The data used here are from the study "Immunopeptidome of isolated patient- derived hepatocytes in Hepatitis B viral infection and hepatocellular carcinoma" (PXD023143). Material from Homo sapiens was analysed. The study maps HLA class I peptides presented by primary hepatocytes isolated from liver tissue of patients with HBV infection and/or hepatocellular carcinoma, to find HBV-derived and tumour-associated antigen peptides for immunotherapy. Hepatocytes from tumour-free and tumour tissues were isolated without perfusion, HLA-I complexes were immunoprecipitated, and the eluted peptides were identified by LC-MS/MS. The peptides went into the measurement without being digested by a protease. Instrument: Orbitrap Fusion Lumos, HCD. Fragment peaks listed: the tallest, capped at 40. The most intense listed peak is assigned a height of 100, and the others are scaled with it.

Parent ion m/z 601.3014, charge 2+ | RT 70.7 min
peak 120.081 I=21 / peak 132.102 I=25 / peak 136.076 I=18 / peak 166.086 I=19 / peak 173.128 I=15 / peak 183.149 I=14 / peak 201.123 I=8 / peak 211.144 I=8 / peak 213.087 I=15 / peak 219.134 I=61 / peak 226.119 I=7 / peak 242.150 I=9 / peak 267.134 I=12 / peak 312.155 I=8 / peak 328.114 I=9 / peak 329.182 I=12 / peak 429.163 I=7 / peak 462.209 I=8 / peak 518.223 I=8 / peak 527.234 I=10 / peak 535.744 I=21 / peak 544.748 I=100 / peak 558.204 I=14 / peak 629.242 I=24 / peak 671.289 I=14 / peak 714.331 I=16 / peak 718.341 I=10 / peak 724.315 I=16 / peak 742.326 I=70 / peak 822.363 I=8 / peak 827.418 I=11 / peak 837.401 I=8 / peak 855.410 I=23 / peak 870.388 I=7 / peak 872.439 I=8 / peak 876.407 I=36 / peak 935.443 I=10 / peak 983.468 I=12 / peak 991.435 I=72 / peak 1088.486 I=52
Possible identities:
1. LPDDTEALQSL	0.99
Mods: none
Chemical formula: C51H84N12O21
Calculated monoisotopic mass: 1200.5874 Da
Precursor error: +0.7 ppm
Explained intensity: 42%
Cleavages seen: 6 of 10
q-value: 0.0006
Order taken from the database: L1-P2, D3-E6
Ions assigned:
- y1, 132.10
- a2, 183.15
- y2-H2O, 201.12
- b2, 211.14
- y2, 219.13
- PDD internal, 328.11
- y3-H2O, 329.18
- PDDT internal, 429.16
- PDDTE internal, 558.20
- PDDTEA internal, 629.24
- b6, 671.29
- a7, 714.33
- b7-H2O, 724.32
- b7, 742.33
- a8, 827.42
- b8-H2O, 837.40
- b8, 855.41
- b9, 983.47